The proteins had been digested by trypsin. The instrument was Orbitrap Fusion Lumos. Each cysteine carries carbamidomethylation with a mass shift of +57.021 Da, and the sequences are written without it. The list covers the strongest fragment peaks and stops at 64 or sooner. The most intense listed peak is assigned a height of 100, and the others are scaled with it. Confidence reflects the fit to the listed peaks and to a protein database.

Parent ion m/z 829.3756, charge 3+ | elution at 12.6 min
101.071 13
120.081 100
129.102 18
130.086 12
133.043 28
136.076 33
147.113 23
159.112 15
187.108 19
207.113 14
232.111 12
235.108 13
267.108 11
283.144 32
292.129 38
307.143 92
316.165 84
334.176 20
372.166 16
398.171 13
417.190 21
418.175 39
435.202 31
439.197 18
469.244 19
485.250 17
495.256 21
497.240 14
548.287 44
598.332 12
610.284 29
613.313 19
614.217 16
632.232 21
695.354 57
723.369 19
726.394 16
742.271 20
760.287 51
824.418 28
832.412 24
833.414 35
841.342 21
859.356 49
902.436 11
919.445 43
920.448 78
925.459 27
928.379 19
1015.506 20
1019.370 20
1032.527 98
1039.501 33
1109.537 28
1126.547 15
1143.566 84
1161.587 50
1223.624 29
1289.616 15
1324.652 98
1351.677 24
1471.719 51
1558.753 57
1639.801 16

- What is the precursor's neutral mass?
  2485.105 Da, calculated as (m/z − 1.00728) × 3.

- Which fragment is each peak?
  * 147.11 = y(1)
* 495.26 = y(4)
* 610.28 = y(5)
* 723.37 = y(6)
* 824.42 = y(7)
* 925.46 = y(8)
* 1039.50 = y(9)
* 267.11 = b(2)
* 632.23 = b(5)
* 760.29 = b(6)
* 859.36 = b(7)
* 129.10 = y(1)-18
* 130.09 = y(1)-17
* 919.45 = y(16)-17(2+)
* 614.22 = b(5)-18
* 742.27 = b(6)-18
* 841.34 = b(7)-18
* 101.07 = Imm-Q
* 120.08 = Imm-F
* 133.04 = Imm-C(cam)
* 136.08 = Imm-Y

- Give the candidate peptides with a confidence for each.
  {"EHDSYQVCVTDLNTTLDNFSK": "secure, 99%"}

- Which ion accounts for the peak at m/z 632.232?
  m/z: 632.232 | Ion: b(5) | Description: the first 5 residues (EHDSY), charge 1+